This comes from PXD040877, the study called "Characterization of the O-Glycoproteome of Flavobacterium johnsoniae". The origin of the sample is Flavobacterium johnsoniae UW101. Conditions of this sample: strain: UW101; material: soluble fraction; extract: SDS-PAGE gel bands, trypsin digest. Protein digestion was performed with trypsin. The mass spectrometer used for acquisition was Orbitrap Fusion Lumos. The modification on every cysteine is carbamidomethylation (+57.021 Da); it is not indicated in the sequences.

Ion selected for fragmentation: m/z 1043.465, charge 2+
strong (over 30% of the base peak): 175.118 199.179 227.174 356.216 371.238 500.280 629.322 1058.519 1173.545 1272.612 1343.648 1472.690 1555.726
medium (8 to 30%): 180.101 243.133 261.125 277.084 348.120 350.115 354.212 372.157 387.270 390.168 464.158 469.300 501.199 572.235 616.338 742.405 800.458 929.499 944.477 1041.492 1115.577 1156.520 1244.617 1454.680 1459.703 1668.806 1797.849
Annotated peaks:
175.12,y1
387.27,y3
616.34,y5
800.46,y7
929.50,y8
1115.58,y9
1244.62,y10
1459.70,y12
350.12,b2
464.16,b3
Proposed peptides:
  M[+15.9949]W[+15.9949]NYNTEWEALNDVLR [weak, 40%]